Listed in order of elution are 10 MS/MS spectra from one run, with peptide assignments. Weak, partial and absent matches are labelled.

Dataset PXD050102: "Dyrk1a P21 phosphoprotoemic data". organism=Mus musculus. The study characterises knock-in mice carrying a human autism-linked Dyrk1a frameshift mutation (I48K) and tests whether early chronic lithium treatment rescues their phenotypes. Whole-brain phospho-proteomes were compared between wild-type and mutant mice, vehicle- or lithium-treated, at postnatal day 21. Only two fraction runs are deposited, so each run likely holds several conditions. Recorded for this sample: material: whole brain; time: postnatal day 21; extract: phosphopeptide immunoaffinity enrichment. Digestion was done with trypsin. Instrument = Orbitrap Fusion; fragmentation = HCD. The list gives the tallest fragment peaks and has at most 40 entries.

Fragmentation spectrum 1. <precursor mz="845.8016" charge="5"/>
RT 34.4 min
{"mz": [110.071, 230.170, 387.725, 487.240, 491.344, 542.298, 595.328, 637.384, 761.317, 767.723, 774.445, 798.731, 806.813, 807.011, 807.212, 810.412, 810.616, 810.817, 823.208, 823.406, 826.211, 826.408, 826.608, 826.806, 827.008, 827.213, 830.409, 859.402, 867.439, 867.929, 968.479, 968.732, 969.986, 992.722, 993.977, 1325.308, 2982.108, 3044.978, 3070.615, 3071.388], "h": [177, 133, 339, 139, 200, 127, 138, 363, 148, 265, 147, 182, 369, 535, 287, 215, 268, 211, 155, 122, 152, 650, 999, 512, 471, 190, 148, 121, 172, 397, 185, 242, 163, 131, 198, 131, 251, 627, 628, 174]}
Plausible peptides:
* [+304.2071]-K[+304.2071]GS[+79.9663]LDS[+79.9663]DNDDEK[+304.2071]DPQHSSNATHHADK[+304.2071]: 60%
Neutral mass: 4223.972 Da
Interpreted peaks:
| m/z | ion |
|---|---|
| 110.071 | immonium H |
| 387.725 | y4²⁺ |
| 542.298 | y7²⁺ |
| 595.328 | b5²⁺ |
| 637.384 | y3 |
| 774.445 | y4 |
| 826.211 | parent-H3PO4⁵⁺ |
| 826.408 | parent-H3PO4⁵⁺+i |
| 826.608 | parent-H3PO4⁵⁺+2i |
| 826.806 | parent-H3PO4⁵⁺+3i |
| 859.402 | b10-H3PO4²⁺ |
| 867.439 | y13²⁺ |

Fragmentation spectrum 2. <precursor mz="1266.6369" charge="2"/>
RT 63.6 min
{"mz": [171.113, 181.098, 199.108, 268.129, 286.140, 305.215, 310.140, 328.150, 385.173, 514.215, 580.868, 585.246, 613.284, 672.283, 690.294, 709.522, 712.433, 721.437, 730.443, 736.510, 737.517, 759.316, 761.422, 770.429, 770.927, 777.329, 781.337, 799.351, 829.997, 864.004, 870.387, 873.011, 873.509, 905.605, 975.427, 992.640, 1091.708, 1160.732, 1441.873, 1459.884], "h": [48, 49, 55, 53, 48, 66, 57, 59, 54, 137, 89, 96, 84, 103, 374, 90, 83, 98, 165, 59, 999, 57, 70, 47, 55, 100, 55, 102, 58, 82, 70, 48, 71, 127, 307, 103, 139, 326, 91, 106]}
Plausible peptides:
* [+304.2071]-K[+304.2071]PASVS[+79.9663]PTTPTSPTEGEAS: 90%
Neutral mass: 2531.259 Da
Interpreted peaks:
| m/z | ion |
|---|---|
| 171.113 | internal-PT-CO |
| 181.098 | internal-PT-H2O |
| 199.108 | internal-PT |
| 268.129 | internal-PTS-H2O |
| 286.140 | internal-PTS |
| 305.215 | tag ion |
| 310.140 | internal-PTE-H2O |
| 328.150 | internal-PTE |
| 385.173 | internal-PTEG |
| 514.215 | internal-PTEGE |
| 613.284 | internal-PTSPTE |
| 672.283 | y7-H2O |
| 690.294 | y7 |
| 709.522 | a1 |
| 730.443 | b9-H3PO4²⁺ |
| 737.517 | b1 |
| 759.316 | y8-H2O |
| 770.429 | b9-H2O²⁺ |
| 770.927 | b9-H2O²⁺+i |
| 777.329 | y8 |
| 873.011 | b12-H3PO4²⁺ |
| 873.509 | b12-H3PO4²⁺+i |
| 905.605 | b3 |
| 975.427 | y10 |
| 992.640 | b4 |
| 1091.708 | b5 |
| 1160.732 | b6-H3PO4 |
| 1459.884 | b9-H3PO4 |

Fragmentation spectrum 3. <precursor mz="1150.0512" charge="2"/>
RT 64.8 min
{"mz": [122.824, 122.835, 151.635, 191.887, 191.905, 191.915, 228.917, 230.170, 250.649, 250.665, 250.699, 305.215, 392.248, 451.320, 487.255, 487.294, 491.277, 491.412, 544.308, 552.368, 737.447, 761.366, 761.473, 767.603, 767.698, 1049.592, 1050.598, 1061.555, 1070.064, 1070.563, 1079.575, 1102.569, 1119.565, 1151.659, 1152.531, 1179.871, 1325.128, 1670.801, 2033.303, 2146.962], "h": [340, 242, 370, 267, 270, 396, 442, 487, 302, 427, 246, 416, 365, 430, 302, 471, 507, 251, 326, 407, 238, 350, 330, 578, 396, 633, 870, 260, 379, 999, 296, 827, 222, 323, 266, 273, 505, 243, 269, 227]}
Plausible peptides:
* [+304.2071]-SMS[+79.9663]LDM[+15.9949]GQPSQANTK[+304.2071]: 75%
* [+304.2071]-SM[+15.9949]S[+79.9663]LDMGQPSQANTK[+304.2071]: 10%
Neutral mass: 2298.088 Da
Interpreted peaks (first sequence):
| m/z | ion |
|---|---|
| 305.215 | tag ion |
| 392.248 | b1 |
| 451.320 | y1 |
| 552.368 | y2 |
| 737.447 | y4 |
| 1049.592 | y7 |
| 1152.531 | b8-H3PO4 |

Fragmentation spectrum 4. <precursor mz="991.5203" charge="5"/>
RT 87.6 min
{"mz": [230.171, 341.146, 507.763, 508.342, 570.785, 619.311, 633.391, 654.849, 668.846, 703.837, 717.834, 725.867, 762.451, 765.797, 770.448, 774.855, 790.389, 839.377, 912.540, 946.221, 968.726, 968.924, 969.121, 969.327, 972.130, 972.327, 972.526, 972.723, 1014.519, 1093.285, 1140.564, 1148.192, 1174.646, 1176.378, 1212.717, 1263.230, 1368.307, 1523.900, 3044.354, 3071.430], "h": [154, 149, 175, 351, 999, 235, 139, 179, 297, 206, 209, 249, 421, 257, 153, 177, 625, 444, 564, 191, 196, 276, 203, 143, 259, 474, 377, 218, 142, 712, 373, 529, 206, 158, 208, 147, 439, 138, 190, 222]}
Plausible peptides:
* [+304.2071]-ITNHEDGS[+79.9663]PVNEPNETTPLTEPEK[+304.2071]LPLK[+304.2071]EENGK[+304.2071]: 90%
Neutral mass: 4952.565 Da
Interpreted peaks:
| m/z | ion |
|---|---|
| 341.146 | internal-NEP |
| 507.763 | b6²⁺ |
| 508.342 | y2 |
| 570.785 | b8-H3PO4²⁺ |
| 619.311 | b9-H3PO4²⁺ |
| 633.391 | b3 |
| 668.846 | b10-H3PO4²⁺ |
| 717.834 | b10²⁺ |
| 725.867 | b11-H3PO4²⁺ |
| 770.448 | b4 |
| 774.855 | b11²⁺ |
| 790.389 | b12-H3PO4²⁺ |
| 839.377 | b12²⁺ |
| 1014.519 | b6 |
| 1140.564 | b8-H3PO4 |

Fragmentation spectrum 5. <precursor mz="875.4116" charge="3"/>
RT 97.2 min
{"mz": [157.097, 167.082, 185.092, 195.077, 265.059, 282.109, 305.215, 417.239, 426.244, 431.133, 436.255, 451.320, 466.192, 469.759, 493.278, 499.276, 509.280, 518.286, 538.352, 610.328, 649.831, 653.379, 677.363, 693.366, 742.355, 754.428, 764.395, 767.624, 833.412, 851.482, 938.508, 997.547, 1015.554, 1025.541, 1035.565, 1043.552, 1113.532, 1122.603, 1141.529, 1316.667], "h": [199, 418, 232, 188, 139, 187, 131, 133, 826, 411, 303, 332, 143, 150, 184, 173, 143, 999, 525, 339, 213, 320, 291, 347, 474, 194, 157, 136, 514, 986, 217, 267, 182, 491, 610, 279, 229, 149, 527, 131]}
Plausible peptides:
* [+304.2071]-MGPSSS[+79.9663]PIPS[+79.9663]PSPSPTDSK[+304.2071]: 95%
Neutral mass: 2623.213 Da
Interpreted peaks:
| m/z | ion |
|---|---|
| 157.097 | internal-PS-CO |
| 167.082 | internal-PS-H2O |
| 185.092 | internal-PS |
| 265.059 | internal-S[+79.9663]P |
| 305.215 | tag ion |
| 417.239 | y5-H2O²⁺ |
| 426.244 | y5²⁺ |
| 436.255 | b1 |
| 451.320 | y1 |
| 469.759 | y6²⁺ |
| 493.278 | b2 |
| 509.280 | y7-H2O²⁺ |
| 518.286 | y7²⁺ |
| 538.352 | y2 |
| 610.328 | y9²⁺ |
| 653.379 | y3 |
| 677.363 | b4 |
| 693.366 | y11-H3PO4²⁺ |
| 742.355 | y11²⁺ |
| 754.428 | y4 |
| 764.395 | b5 |
| 833.412 | b6-H3PO4 |
| 851.482 | y5 |
| 938.508 | y6 |
| 1035.565 | y7 |
| 1043.552 | b8-H3PO4 |
| 1113.532 | a8 |
| 1122.603 | y8 |
| 1141.529 | b8 |

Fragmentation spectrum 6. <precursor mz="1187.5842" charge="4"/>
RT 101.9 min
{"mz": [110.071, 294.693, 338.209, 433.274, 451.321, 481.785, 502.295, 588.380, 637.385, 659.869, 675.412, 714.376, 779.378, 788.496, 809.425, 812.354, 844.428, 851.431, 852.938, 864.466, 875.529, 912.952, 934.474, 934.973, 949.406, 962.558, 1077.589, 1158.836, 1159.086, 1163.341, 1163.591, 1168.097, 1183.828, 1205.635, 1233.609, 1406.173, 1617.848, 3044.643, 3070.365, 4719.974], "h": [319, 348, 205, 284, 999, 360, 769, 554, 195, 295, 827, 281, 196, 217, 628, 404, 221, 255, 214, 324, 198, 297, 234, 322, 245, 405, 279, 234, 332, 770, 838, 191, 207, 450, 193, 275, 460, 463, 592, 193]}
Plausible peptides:
* [+304.2071]-QS[+79.9663]PDHPTLGASVLHITENGPTEVDYSPSDIQDSSLSHK[+304.2071]: 99%
Neutral mass: 4746.308 Da
Interpreted peaks:
| m/z | ion |
|---|---|
| 110.071 | immonium H |
| 294.693 | y2²⁺ |
| 338.209 | y3²⁺ |
| 433.274 | b1 |
| 451.321 | y1 |
| 481.785 | y6²⁺ |
| 502.295 | b2-H3PO4 |
| 588.380 | y2 |
| 659.869 | y9²⁺ |
| 675.412 | y3 |
| 714.376 | b4-H3PO4 |
| 788.496 | y4 |
| 809.425 | y12²⁺ |
| 812.354 | b4 |
| 844.428 | b13²⁺ |
| 851.431 | b5-H3PO4 |
| 852.938 | y13²⁺ |
| 875.529 | y5 |
| 912.952 | b14²⁺ |
| 934.474 | y14²⁺ |
| 934.973 | y14²⁺+i |
| 949.406 | b5 |
| 962.558 | y6 |
| 1077.589 | y7 |
| 1233.609 | y20²⁺ |
| 1617.848 | y12 |

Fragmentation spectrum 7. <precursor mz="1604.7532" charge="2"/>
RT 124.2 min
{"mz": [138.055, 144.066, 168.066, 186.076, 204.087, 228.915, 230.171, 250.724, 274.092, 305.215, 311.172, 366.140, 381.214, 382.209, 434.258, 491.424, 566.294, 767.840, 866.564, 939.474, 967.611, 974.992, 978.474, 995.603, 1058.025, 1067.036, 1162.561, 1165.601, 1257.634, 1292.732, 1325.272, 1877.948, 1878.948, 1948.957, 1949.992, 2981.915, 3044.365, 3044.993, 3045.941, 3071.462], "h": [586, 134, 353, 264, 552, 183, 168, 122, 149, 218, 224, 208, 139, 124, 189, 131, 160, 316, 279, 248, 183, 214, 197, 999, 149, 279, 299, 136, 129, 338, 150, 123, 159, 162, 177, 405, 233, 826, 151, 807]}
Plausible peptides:
* [+304.2071]-EK[+304.2071]EPAEGNES[+79.9663]SEAPSPVNAMNSFV: 50%
* [+304.2071]-EK[+304.2071]EPAEGNESS[+79.9663]EAPSPVNAMNSFV: 40%
Neutral mass: 3207.492 Da
Interpreted peaks (first sequence):
| m/z | ion |
|---|---|
| 305.215 | tag ion |
| 311.172 | internal-PVN |
| 381.214 | internal-PSPV |
| 382.209 | internal-PVNA |
| 434.258 | b1 |
| 566.294 | internal-PSPVNA |
| 866.564 | b2 |
| 939.474 | b12-H3PO4²⁺ |
| 967.611 | a3 |
| 974.992 | b13-H3PO4²⁺ |
| 978.474 | y9 |
| 995.603 | b3 |
| 1067.036 | b15-H3PO4²⁺ |
| 1162.561 | y11 |
| 1257.634 | b19-H3PO4²⁺ |
| 1292.732 | b6 |
| 1877.948 | b12-H3PO4 |
| 1878.948 | b12-H3PO4+i |

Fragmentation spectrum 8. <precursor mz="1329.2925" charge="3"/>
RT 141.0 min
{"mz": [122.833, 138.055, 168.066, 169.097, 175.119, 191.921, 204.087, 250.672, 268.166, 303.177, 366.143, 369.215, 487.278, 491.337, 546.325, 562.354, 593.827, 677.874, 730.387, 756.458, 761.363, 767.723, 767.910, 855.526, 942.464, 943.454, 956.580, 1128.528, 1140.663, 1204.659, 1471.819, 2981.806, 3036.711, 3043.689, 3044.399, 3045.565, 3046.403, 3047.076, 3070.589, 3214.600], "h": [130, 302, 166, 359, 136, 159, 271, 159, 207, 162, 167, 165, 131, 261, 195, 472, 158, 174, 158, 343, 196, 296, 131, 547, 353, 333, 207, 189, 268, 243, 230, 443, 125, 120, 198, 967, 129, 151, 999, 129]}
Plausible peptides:
* [+304.2071]-GPSPLVTM[+15.9949]TPAVPAVT[+79.9663]PVDEESS[+79.9663]DGEPDQEAVQR: 35%
* [+304.2071]-GPSPLVTM[+15.9949]TPAVPAVT[+79.9663]PVDEES[+79.9663]SDGEPDQEAVQR: 35%
* [+304.2071]-GPSPLVTM[+15.9949]TPAVPAVTPVDEES[+79.9663]S[+79.9663]DGEPDQEAVQR: 15%
Neutral mass: 3984.856 Da
Interpreted peaks (first sequence):
| m/z | ion |
|---|---|
| 175.119 | y1 |
| 268.166 | internal-PAV |
| 303.177 | y2 |
| 369.215 | internal-TPAV |
| 546.325 | b3 |
| 730.387 | y6 |
| 756.458 | b5 |
| 855.526 | b6 |
| 942.464 | y8 |
| 956.580 | b7 |
| 1128.528 | y10 |
| 1140.663 | b9-CH4SO |
| 1204.659 | b9 |
| 1471.819 | b12 |

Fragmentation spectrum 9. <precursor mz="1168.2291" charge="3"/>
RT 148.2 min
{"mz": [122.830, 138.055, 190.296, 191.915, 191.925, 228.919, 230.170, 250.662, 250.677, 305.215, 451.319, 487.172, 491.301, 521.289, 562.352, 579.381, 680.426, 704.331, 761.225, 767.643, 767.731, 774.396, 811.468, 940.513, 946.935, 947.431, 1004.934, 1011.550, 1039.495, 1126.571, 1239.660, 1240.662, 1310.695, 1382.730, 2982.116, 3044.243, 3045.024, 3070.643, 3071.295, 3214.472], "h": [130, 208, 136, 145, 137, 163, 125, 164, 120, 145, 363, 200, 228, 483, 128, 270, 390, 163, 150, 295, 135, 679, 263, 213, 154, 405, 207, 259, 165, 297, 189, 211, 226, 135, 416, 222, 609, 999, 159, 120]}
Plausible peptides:
* [+304.2071]-SEPSS[+79.9663]PDHGSSAIEQDLAALDAEMTQK[+304.2071]: 75%
* [+304.2071]-SEPS[+79.9663]SPDHGSSAIEQDLAALDAEMTQK[+304.2071]: 20%
Neutral mass: 3501.665 Da
Interpreted peaks (first sequence):
| m/z | ion |
|---|---|
| 305.215 | tag ion |
| 451.319 | y1 |
| 521.289 | b2 |
| 562.352 | y2-NH3 |
| 579.381 | y2 |
| 680.426 | y3 |
| 774.396 | b5-H3PO4 |
| 811.468 | y4 |
| 940.513 | y5 |
| 1004.934 | b16²⁺ |
| 1011.550 | y6 |
| 1126.571 | y7 |
| 1239.660 | y8 |
| 1240.662 | y8+i |
| 1310.695 | y9 |

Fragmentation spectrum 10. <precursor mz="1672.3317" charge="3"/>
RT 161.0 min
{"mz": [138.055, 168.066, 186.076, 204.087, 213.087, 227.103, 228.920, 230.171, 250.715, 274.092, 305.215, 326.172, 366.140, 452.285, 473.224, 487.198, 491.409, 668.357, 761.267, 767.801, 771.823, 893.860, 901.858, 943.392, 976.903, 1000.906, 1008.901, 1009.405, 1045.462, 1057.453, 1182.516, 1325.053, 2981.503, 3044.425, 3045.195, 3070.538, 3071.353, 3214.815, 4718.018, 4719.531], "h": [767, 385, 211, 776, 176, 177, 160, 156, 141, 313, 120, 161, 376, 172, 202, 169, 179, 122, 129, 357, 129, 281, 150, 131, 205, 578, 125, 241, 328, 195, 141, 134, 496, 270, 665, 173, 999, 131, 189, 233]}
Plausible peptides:
* [+304.2071]-FSEMMDHMGGDEDVDLPEVDGADDDS[+79.9663]QDS[+79.9663]DDEK[+304.2071]M[+15.9949]PDLE: 90%
Neutral mass: 5013.973 Da
Interpreted peaks:
| m/z | ion |
|---|---|
| 305.215 | tag ion |
| 326.172 | internal-DLP |
| 452.285 | b1 |
| 473.224 | y4 |
| 668.357 | b3 |
| 771.823 | b11²⁺ |
| 893.860 | b13²⁺ |
| 943.392 | b14²⁺ |
| 1000.906 | b15²⁺ |
| 1045.462 | b6 |
| 1057.453 | b16²⁺ |
| 1182.516 | b7 |